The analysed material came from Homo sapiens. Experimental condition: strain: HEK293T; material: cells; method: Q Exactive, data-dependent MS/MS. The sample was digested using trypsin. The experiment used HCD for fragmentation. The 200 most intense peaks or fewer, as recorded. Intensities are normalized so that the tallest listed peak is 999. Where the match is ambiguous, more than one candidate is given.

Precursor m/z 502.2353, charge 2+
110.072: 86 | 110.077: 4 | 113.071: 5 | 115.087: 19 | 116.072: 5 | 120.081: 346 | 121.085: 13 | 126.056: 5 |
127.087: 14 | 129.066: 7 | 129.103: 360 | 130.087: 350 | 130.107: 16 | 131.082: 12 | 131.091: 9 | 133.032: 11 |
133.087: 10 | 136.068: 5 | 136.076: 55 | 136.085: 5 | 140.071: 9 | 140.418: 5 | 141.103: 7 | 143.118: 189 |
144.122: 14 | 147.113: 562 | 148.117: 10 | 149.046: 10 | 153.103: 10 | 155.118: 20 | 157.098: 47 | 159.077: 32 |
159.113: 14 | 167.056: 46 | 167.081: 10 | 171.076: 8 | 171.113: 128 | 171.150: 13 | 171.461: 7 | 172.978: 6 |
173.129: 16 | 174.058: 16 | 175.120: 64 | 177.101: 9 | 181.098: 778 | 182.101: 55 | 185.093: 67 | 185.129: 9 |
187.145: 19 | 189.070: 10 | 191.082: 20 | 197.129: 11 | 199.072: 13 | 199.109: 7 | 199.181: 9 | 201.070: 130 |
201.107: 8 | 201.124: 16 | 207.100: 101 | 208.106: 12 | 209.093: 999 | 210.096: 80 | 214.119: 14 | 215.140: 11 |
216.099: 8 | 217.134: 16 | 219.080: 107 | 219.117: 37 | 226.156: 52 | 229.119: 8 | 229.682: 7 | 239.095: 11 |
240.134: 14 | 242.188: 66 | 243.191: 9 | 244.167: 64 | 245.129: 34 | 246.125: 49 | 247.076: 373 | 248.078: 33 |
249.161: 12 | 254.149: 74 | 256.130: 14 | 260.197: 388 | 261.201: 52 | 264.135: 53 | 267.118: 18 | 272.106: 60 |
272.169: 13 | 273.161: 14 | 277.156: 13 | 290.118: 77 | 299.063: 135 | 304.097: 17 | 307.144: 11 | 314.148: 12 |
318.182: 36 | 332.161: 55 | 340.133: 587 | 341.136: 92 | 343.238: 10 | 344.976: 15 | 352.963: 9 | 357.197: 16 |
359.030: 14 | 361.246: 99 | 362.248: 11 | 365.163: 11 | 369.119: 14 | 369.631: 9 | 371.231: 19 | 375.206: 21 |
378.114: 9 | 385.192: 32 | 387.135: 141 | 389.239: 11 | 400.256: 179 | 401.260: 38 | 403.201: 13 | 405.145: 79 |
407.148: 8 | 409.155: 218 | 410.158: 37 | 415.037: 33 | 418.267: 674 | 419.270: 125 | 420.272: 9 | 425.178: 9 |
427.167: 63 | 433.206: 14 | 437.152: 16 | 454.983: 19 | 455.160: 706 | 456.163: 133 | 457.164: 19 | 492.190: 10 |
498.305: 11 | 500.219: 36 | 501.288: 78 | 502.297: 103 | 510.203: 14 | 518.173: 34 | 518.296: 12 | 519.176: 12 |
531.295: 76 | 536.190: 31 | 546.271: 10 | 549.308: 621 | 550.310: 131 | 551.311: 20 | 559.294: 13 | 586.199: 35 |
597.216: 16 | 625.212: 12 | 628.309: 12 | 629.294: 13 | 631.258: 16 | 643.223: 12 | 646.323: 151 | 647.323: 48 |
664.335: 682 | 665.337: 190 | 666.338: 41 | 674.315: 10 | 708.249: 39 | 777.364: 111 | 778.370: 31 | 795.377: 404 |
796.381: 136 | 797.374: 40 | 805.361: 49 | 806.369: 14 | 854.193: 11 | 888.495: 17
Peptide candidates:
- (pyro)-QPMDMGTIK (near certain)
Error: +4.6 ppm
Explained intensity: 74%
Backbone bonds with an ion: 7 of 8
Source protein: Bromodomain-containing protein 2 (BRD2, P25440)
Protein positions: 119-127
Order taken from the database: Q1-P2
Annotated peaks:
147.113 → y1
260.197 → y2
361.246 → y3
418.267 → y4
549.308 → y5
664.335 → y6
795.377 → y7
209.093 → b2
340.133 → b3
455.160 → b4
586.199 → b5
643.223 → b6
129.103 → y1-H2O
130.087 → y1-NH3
242.188 → y2-H2O
343.238 → y3-H2O
400.256 → y4-H2O
201.124 → y4-NH3++
531.295 → y5-H2O
646.323 → y6-H2O
777.364 → y7-H2O
191.082 → b2-H2O
437.152 → b4-H2O
625.212 → b6-H2O
181.098 → a2
427.167 → a4
131.082 → GT-CO internal
159.077 → GT internal
187.145 → TI-CO internal
189.070 → MG internal
197.129 → TI-H2O internal
215.140 → TI internal
219.080 → MD-CO internal
247.076 → MD internal
272.106 → MGT-H2O internal
290.118 → MGT internal
304.097 → DMG internal
378.114 → MDM internal
403.201 → MGTI internal
405.145 → DMGT internal
130.107 → y1-H2O 13C
131.091 → y1-NH3 13C
148.117 → y1 13C
182.101 → a2 13C
210.096 → b2 13C
243.191 → y2-H2O 13C
248.078 → MD internal 13C
261.201 → y2 13C
341.136 → b3 13C
362.248 → y3 13C
401.260 → y4-H2O 13C
419.270 → y4 13C
420.272 → y4 13C2
456.163 → b4 13C
457.164 → b4 13C2
550.310 → y5 13C
551.311 → y5 13C2
647.323 → y6-H2O 13C
665.337 → y6 13C
666.338 → y6 13C2
778.370 → y7-H2O 13C
796.381 → y7 13C